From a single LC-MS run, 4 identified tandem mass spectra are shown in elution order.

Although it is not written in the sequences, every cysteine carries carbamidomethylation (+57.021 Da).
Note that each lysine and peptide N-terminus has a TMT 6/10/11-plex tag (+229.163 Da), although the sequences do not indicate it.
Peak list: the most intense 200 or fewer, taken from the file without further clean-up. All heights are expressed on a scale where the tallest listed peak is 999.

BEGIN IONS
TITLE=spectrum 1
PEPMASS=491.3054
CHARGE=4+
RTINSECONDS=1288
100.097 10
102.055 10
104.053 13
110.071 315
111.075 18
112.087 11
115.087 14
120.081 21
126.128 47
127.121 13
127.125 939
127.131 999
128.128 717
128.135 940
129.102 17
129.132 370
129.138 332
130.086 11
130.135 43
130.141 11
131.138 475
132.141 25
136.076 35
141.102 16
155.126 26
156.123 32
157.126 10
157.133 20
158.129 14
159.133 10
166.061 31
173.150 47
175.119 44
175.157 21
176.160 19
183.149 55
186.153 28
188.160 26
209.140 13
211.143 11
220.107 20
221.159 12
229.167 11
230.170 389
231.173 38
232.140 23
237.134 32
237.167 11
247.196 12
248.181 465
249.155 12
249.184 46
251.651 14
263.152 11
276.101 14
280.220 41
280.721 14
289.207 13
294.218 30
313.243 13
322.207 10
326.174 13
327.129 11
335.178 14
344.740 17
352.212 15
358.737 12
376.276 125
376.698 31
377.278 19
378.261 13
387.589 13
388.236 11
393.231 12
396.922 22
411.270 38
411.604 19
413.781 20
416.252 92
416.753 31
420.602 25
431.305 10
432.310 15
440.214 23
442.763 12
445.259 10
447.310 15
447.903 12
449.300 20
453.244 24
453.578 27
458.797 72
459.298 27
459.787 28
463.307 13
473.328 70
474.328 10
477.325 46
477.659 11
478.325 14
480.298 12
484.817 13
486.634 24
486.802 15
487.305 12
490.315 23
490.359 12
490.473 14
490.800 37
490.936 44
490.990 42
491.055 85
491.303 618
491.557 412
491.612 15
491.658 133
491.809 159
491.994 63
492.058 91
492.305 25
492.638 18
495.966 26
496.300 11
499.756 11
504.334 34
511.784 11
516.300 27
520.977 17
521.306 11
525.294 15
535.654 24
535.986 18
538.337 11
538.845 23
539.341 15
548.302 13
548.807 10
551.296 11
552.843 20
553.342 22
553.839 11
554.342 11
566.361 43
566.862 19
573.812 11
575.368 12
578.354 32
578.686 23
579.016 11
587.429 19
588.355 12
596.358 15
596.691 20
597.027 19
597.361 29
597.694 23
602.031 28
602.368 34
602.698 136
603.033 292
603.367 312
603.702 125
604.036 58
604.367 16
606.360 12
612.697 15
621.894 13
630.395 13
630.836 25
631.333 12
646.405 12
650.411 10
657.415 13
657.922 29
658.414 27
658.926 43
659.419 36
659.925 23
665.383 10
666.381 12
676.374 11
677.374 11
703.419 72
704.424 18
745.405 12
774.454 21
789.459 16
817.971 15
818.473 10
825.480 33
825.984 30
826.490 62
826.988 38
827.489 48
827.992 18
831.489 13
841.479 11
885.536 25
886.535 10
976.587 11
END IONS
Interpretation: KEDKAPETK
Match probability: 99%
Marked peaks: 376.28 -> y1, 477.33 -> y2, 606.36 -> y3, 703.42 -> y4, 352.21 -> y4 2+, 774.45 -> y5, 566.36 -> y6 2+, 587.43 -> b1, 294.22 -> b1 2+, 358.74 -> b2 2+, 831.49 -> b3, 416.25 -> b3 2+, 396.92 -> b4 3+, 630.40 -> b5 2+, 420.60 -> b5 3+, 495.97 -> b7 3+, 588.36 -> y3-H2O, 486.80 -> precursor-H2O 4+, 491.30 -> precursor 4+, 102.06 -> imm E, 230.17 -> tag ion, 126.13 -> tag reporter, 127.12 -> tag reporter, 127.13 -> tag reporter, 127.13 -> tag reporter, 128.13 -> tag reporter, 128.14 -> tag reporter, 129.13 -> tag reporter, 129.14 -> tag reporter, 130.14 -> tag reporter, 130.14 -> tag reporter, 131.14 -> tag reporter, 132.14 -> tag reporter 13C, 231.17 -> tag ion 13C, 377.28 -> y1 13C, 416.75 -> b3 2+ 13C, 478.33 -> y2 13C, 491.56 -> precursor 4+ 13C, 491.81 -> precursor 4+ 13C2, 492.06 -> precursor 4+ 13C3, 496.30 -> b7 3+ 13C, 566.86 -> y6 2+ 13C, 704.42 -> y4 13C

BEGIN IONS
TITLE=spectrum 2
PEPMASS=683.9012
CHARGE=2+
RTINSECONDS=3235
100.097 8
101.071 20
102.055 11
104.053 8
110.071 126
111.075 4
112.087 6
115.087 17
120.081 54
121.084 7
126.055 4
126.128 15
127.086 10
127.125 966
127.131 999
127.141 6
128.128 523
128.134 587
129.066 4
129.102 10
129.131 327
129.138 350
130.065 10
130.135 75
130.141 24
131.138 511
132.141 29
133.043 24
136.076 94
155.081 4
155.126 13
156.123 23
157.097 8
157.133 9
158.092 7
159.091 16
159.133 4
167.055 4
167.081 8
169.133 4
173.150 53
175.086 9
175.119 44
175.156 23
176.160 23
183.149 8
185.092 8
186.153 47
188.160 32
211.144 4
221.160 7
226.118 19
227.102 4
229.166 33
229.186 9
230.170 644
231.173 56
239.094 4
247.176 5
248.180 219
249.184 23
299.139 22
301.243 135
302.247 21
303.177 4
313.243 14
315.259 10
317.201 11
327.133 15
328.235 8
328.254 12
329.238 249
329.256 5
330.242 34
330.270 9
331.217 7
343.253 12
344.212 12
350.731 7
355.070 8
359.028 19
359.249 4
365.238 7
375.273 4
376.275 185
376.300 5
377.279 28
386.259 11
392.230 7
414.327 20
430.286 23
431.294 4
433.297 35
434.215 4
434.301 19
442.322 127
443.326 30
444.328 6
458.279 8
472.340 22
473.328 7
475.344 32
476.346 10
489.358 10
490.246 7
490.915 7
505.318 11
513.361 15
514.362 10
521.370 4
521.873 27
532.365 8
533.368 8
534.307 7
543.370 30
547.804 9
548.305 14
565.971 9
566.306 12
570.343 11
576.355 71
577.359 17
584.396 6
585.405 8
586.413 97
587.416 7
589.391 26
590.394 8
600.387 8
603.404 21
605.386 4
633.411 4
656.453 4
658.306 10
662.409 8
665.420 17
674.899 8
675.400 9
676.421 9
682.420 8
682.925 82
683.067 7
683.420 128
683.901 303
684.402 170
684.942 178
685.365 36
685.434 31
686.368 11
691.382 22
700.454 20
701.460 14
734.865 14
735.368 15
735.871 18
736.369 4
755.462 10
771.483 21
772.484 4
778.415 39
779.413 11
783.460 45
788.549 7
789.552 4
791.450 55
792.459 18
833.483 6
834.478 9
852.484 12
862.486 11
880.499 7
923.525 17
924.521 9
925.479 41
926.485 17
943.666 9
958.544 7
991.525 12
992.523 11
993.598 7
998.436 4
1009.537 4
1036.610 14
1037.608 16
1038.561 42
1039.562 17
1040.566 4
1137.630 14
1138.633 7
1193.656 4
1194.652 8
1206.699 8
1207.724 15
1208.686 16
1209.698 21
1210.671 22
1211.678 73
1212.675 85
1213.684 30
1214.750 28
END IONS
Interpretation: VIFSDAEK
Match probability: 99%
Marked peaks: 376.28 -> y1, 505.32 -> y2, 576.36 -> y3, 691.38 -> y4, 778.42 -> y5, 925.48 -> y6, 1038.56 -> y7, 329.24 -> b1, 442.32 -> b2, 589.39 -> b3, 676.42 -> b4, 791.45 -> b5, 862.49 -> b6, 991.53 -> b7, 359.25 -> y1-NH3, 301.24 -> a1, 414.33 -> a2, 674.90 -> precursor-H2O 2+, 683.90 -> precursor 2+, 102.06 -> imm E, 120.08 -> imm F, 230.17 -> tag ion, 126.13 -> tag reporter, 127.13 -> tag reporter, 127.13 -> tag reporter, 128.13 -> tag reporter, 128.13 -> tag reporter, 129.13 -> tag reporter, 129.14 -> tag reporter, 130.14 -> tag reporter, 130.14 -> tag reporter, 131.14 -> tag reporter, 121.08 -> imm F 13C, 132.14 -> tag reporter 13C, 231.17 -> tag ion 13C, 302.25 -> a1 13C, 330.24 -> b1 13C, 377.28 -> y1 13C, 443.33 -> b2 13C, 444.33 -> b2 13C2, 577.36 -> y3 13C, 590.39 -> b3 13C, 675.40 -> precursor-H2O 2+ 13C, 684.40 -> precursor 2+ 13C, 779.41 -> y5 13C, 792.46 -> b5 13C, 926.49 -> y6 13C, 992.52 -> b7 13C, 1039.56 -> y7 13C, 1040.57 -> y7 13C2

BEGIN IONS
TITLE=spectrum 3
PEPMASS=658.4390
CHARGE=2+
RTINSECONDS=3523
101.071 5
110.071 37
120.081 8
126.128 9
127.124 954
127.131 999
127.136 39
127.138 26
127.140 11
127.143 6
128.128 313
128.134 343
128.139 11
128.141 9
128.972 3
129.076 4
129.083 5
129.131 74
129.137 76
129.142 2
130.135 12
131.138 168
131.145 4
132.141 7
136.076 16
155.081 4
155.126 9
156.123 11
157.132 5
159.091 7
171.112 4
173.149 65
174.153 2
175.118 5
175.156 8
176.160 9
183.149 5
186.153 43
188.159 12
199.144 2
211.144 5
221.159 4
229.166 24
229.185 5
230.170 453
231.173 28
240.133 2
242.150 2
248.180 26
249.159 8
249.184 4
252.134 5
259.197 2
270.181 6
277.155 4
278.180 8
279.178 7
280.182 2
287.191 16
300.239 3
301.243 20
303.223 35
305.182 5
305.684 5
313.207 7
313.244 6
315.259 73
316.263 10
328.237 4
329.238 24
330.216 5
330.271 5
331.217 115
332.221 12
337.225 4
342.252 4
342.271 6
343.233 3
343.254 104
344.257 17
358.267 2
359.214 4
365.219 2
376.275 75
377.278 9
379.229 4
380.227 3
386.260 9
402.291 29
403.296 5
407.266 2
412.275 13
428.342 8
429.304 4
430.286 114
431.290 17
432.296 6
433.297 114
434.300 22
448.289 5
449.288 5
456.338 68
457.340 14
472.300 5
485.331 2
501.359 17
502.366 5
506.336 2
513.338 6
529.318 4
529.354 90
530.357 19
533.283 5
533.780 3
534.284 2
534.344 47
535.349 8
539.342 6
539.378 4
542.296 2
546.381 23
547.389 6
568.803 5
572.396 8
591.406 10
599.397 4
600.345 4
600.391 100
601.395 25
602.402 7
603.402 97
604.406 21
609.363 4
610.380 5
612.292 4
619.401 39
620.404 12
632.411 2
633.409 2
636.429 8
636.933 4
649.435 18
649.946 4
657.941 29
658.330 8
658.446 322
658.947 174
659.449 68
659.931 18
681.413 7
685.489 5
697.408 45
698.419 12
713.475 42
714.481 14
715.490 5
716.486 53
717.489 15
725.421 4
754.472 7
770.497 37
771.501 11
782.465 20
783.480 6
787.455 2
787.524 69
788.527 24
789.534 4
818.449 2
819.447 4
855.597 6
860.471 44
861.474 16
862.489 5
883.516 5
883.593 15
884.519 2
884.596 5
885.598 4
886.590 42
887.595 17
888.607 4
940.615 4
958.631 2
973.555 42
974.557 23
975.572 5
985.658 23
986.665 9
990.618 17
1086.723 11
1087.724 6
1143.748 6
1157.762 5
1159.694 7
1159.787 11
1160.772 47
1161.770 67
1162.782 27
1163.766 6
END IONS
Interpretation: TVVALGLGK
Match probability: 99%
Marked peaks: 376.28 -> y1, 433.30 -> y2, 546.38 -> y3, 603.40 -> y4, 716.49 -> y5, 787.52 -> y6, 886.59 -> y7, 985.66 -> y8, 331.22 -> b1, 430.29 -> b2, 529.35 -> b3, 600.39 -> b4, 713.48 -> b5, 770.50 -> b6, 358.27 -> y1-H2O, 412.28 -> b2-H2O, 303.22 -> a1, 402.29 -> a2, 501.36 -> a3, 572.40 -> a4, 649.44 -> precursor-H2O 2+, 171.11 -> int(VA), 199.14 -> int(VV), 242.15 -> int(ALG), 270.18 -> int(VVA), 230.17 -> tag ion, 126.13 -> tag reporter, 127.12 -> tag reporter, 127.13 -> tag reporter, 127.14 -> tag reporter, 127.14 -> tag reporter, 128.13 -> tag reporter, 128.13 -> tag reporter, 128.14 -> tag reporter, 128.14 -> tag reporter, 129.13 -> tag reporter, 129.14 -> tag reporter, 129.14 -> tag reporter, 130.14 -> tag reporter, 131.14 -> tag reporter, 131.15 -> tag reporter, 132.14 -> tag reporter 13C, 231.17 -> tag ion 13C, 332.22 -> b1 13C, 377.28 -> y1 13C, 403.30 -> a2 13C, 431.29 -> b2 13C, 432.30 -> b2 13C2, 434.30 -> y2 13C, 502.37 -> a3 13C, 530.36 -> b3 13C, 601.40 -> b4 13C, 602.40 -> b4 13C2, 604.41 -> y4 13C, 714.48 -> b5 13C, 715.49 -> b5 13C2, 717.49 -> y5 13C, 771.50 -> b6 13C, 788.53 -> y6 13C, 789.53 -> y6 13C2, 887.60 -> y7 13C, 986.67 -> y8 13C

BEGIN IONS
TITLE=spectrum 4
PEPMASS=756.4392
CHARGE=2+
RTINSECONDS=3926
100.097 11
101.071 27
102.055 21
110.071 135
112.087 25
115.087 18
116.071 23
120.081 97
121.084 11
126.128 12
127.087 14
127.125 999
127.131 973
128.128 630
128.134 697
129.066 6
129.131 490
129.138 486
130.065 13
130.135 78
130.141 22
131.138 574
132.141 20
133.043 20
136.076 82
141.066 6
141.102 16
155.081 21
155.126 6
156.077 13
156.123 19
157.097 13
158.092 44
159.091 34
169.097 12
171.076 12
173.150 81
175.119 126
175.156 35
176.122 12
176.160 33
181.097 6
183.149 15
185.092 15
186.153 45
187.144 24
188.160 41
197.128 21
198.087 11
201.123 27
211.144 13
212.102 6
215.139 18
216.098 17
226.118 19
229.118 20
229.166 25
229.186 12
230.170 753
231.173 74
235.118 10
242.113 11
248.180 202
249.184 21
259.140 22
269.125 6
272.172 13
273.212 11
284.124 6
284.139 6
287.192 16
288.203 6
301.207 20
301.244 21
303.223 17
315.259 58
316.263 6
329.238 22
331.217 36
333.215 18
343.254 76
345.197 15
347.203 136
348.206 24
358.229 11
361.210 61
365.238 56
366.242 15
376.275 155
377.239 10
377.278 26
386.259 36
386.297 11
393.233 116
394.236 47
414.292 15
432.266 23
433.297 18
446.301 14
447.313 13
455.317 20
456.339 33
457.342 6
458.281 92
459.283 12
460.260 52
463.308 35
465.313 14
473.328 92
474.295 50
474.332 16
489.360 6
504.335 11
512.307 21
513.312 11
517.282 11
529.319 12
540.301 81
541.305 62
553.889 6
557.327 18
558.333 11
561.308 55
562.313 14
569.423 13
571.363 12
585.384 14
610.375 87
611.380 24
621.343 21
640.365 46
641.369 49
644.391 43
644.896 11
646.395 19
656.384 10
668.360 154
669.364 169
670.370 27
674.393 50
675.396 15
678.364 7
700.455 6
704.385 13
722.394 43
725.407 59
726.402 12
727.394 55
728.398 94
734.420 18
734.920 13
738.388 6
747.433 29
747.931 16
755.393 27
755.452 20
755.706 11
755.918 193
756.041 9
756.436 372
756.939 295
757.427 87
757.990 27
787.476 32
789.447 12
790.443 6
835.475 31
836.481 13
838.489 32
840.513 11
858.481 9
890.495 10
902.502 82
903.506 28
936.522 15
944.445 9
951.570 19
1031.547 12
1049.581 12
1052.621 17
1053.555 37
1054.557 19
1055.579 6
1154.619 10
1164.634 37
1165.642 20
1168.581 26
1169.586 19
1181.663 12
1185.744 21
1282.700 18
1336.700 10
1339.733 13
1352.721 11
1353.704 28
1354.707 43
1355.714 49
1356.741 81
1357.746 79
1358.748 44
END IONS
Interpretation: TETLIDFSK
Match probability: 99%
Marked peaks: 376.28 -> y1, 463.31 -> y2, 610.38 -> y3, 725.41 -> y4, 838.49 -> y5, 951.57 -> y6, 1052.62 -> y7, 1181.66 -> y8, 331.22 -> b1, 460.26 -> b2, 561.31 -> b3, 674.39 -> b4, 787.48 -> b5, 902.50 -> b6, 1049.58 -> b7, 1164.63 -> y8-NH3, 656.38 -> b4-H2O, 303.22 -> a1, 432.27 -> a2, 646.40 -> a4, 747.43 -> precursor-H2O 2+, 756.44 -> precursor 2+, 102.06 -> imm E, 120.08 -> imm F, 230.17 -> tag ion, 126.13 -> tag reporter, 127.13 -> tag reporter, 127.13 -> tag reporter, 128.13 -> tag reporter, 128.13 -> tag reporter, 129.13 -> tag reporter, 129.14 -> tag reporter, 130.14 -> tag reporter, 130.14 -> tag reporter, 131.14 -> tag reporter, 121.08 -> imm F 13C, 132.14 -> tag reporter 13C, 231.17 -> tag ion 13C, 377.28 -> y1 13C, 562.31 -> b3 13C, 611.38 -> y3 13C, 675.40 -> b4 13C, 747.93 -> precursor-H2O 2+ 13C, 756.94 -> precursor 2+ 13C, 903.51 -> b6 13C, 1165.64 -> y8-NH3 13C

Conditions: The peptides come from proteins digested with trypsin. MS instrument: Q Exactive | fragmentation: HCD.